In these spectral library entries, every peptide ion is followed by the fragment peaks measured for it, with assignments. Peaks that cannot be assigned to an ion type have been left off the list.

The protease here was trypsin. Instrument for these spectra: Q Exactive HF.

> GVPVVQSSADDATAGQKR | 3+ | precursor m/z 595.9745
129.102 999 a2
129.113 110 R immonium
158.093 74 y1-17
175.119 380 y1
280.167 70 y5^2
296.197 131 int VPV
488.290 356 y4
559.331 323 y5
603.788 123 y12^2
660.381 382 y6
731.412 220 y7
846.442 115 y8
961.470 282 y9
1119.535 118 y11
1206.564 247 y12
Reliability: near certain, 99%

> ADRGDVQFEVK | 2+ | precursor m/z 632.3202
120.081 734 F immonium
129.102 999 y1-18
130.086 405 y1-17
147.113 557 y1
159.076 82 a2
187.071 67 b2
246.181 344 y2
249.122 63 int FE-28
277.119 113 int FE
357.213 102 y3-18
515.219 342 b5
614.289 177 b6
714.347 55 a7
742.346 638 b7
861.420 273 a8
889.417 170 b8
990.456 254 a9
1018.460 511 b9
Reliability: near certain, 99%

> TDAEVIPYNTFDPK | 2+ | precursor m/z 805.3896
120.081 345 F immonium
129.103 335 y1-18
130.087 128 y1-17
136.076 371 Y immonium
147.113 150 y1
159.077 108 int DA-28
173.093 137 int AE-28
187.072 125 int DA
189.088 247 a2
201.087 615 int AE
201.123 177 int EV-28
216.098 109 int NT
217.082 964 b2
226.155 149 y2-18
229.118 115 int EV
233.129 225 int PY-28
244.166 782 y2
260.125 93 a3
261.125 221 int PY
270.108 214 b3-18
278.114 84 int YN
288.119 748 b3
300.156 306 int AEV
316.114 260 int DAE
359.195 98 y3
375.165 365 int PYN
389.168 212 a4
399.153 221 b4-18
415.184 93 int DAEV
417.161 999 b4
476.216 239 int PYNT
478.196 246 int NTFD
488.235 140 a5
498.224 213 b5-18
516.230 346 b5
738.311 993 int PYNTFD
981.469 872 y8
1094.547 183 y9
Reliability: near certain, 99%